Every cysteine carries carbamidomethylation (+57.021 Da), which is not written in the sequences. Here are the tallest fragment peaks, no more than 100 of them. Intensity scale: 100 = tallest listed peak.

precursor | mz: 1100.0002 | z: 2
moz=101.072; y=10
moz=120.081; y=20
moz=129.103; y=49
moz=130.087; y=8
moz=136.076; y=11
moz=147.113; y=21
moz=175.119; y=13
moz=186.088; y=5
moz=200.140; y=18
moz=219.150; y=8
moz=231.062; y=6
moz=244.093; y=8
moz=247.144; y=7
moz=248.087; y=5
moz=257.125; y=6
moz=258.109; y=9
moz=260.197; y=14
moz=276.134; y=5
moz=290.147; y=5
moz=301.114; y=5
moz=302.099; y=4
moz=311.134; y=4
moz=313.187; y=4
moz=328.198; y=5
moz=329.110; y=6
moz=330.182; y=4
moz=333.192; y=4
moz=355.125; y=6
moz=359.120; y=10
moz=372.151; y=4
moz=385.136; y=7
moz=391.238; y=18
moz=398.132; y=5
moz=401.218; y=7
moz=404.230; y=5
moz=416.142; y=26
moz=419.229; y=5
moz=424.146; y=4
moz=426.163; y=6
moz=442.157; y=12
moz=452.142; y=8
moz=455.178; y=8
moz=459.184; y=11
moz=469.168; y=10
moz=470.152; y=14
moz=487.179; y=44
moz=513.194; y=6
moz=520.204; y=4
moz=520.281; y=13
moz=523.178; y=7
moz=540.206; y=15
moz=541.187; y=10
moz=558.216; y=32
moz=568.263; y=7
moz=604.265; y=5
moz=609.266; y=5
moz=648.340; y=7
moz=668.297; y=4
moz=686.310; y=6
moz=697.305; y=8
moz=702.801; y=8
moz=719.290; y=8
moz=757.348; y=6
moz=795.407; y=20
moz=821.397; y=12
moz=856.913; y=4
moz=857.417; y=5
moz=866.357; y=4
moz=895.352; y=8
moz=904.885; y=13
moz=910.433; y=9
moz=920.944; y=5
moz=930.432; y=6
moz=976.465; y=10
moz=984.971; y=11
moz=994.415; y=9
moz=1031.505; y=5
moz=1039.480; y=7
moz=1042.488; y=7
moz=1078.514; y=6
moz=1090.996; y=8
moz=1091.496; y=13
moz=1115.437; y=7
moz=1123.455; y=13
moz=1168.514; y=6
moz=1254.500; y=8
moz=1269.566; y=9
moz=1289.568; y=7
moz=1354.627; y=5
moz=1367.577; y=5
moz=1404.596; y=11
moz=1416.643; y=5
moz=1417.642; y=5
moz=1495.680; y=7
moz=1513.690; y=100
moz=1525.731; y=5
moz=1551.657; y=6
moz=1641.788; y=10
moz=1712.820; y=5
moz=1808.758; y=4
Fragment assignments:
147.113	y1
260.197	y2
391.238	y3
520.281	y4
648.340	y5
795.407	y6
910.433	y7
1039.480	y8
1168.514	y9
1269.566	y10
1416.643	y11
1513.690	y12
757.348	y12^2
1641.788	y13
821.397	y13^2
1712.820	y14
856.913	y14^2
920.944	y16^2
984.971	y17^2
1042.488	y18^2
231.062	b2
359.120	b3
416.142	b4
487.179	b5
558.216	b6
686.310	b7
930.432	b9
1289.568	b12
1404.596	b13
702.801	b13^2
1551.657	b14
1808.758	b16
904.885	b16^2
129.103	y1-H2O
130.087	y1-NH3
1495.680	y12-H2O
976.465	y17-NH3^2
398.132	b4-H2O
469.168	b5-H2O
470.152	b5-NH3
540.206	b6-H2O
541.187	b6-NH3
668.297	b7-H2O
459.184	a5
1090.996	prec-H2O^2
1091.496	prec-NH3^2
186.088	int. QG
200.140	int. AK
244.093	int. DQ
257.125	int. QGA
258.109	int. QE
276.134	int. FQ
301.114	int. DQG
328.198	int. GAAK
372.151	int. DQGA
520.204	int. EDFQ
604.265	int. PFTEE
719.290	int. PFTEED
101.072	Q immonium
120.081	F immonium
857.417	y14^2 M+1
1417.642	y11 M+1
Peptide call: DDQGAAKPFTEEDFQEMIK
Probability: 99%
Lower-ranked matches: none found
PTMs: none
Monoisotopic mass: 2197.9838 Da
Share of listed intensity explained: 75%
Backbone bonds with an ion: 18 of 18
Source protein: MAGUK p55 subfamily member 7 (MPP7, Q5T2T1)
Protein positions: 508-526
Observed mass: 2197.986 Da

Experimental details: Sample species: Homo sapiens. Digestion of the proteins employed trypsin. Fragmentation technique: HCD.